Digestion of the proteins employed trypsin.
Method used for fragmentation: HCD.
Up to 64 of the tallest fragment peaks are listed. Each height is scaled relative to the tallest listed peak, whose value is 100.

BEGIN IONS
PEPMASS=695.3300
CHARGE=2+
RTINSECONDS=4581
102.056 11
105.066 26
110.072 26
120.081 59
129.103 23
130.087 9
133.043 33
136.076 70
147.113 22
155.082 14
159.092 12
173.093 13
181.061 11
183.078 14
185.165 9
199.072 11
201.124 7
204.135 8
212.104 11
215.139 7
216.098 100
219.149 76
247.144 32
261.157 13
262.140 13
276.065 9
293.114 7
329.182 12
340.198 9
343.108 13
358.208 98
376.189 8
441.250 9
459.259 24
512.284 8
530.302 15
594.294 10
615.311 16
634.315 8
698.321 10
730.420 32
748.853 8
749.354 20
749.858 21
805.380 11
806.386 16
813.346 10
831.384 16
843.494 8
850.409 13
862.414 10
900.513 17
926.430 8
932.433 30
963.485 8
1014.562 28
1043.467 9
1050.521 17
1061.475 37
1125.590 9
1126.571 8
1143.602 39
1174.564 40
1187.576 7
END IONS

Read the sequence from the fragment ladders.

Charge 2+ and m/z 695.3300 put the neutral mass of the precursor at 1388.645 Da.

The y ladder begins at 19.018 (water plus a proton) and is read from the C-terminus:
y1 147.113: +128.095 = K
y3 441.250: +294.137 = a mass that would fit F + F
y5 615.311: +174.061 = a mass that would fit S + S
y7 831.384: +216.073 = maybe D + T, or E + S; order not shown
y8 932.433: +101.049 = T
y9 1061.475: +129.042 = E
y10 1174.564: +113.089 = L/I
From the end of the y ladder to the whole peptide (MH+): 215.09 = maybe N + T, or Q + S; order not shown

From the N-terminus, the b series, with one proton (1.007) as its origin:
b2 216.098: +215.091 = maybe N + T, or Q + S; order not shown
b3 329.182: +113.084 = L/I

Reading, N- to C-terminus: [gap 215.091]LET[gap 216.073][gap 174.061][gap 294.137]K (unresolved stretches are given as masses). I and L are not distinguished.

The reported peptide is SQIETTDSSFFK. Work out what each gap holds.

- SQ: calculated 215.091, observed 215.091
- TD: calculated 216.075, observed 216.073
- SS: calculated 174.064, observed 174.061
- FF: calculated 294.137, observed 294.137
Calculated mass 1388.646 Da; observed 1388.645 Da.

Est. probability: 99%
Peak assignments:
ion	m/z
y1	147.113
y3	441.250
y5	615.311
y7	831.384
y8	932.433
y9	1061.475
y10	1174.564
b2	216.098
b3	329.182
y1-H2O	129.103
y1-NH3	130.087
y9-H2O	1043.467
b2-NH3	199.072
imm. E	102.056
imm. F	120.081